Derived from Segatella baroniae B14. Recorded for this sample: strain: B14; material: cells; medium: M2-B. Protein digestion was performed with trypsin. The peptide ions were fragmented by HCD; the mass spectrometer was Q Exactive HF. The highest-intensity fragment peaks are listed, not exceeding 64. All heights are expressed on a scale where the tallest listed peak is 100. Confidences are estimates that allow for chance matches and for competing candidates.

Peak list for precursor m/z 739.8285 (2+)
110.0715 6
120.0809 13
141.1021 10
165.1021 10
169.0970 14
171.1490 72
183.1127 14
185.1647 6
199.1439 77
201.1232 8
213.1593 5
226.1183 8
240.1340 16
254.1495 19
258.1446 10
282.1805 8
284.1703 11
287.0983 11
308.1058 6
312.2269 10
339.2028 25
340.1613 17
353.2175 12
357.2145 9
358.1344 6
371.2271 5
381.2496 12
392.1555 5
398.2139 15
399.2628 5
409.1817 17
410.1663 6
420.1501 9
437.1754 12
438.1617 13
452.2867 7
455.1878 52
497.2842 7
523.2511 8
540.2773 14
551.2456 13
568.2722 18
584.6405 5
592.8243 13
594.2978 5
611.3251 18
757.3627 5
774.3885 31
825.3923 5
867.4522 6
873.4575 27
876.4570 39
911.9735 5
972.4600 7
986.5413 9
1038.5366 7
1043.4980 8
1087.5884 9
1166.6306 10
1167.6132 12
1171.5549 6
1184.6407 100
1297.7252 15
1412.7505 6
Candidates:
1. FC[Carbamidomethyl]QAFMNELYR (confidence 90%)
Elemental formula: C66H95N17O18S2
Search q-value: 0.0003
Fragment ions: 120.0809 = imm F, 1043.4980 = y8, 972.4600 = y7, 1171.5549 = y9, 308.1058 = b2, 825.3923 = y6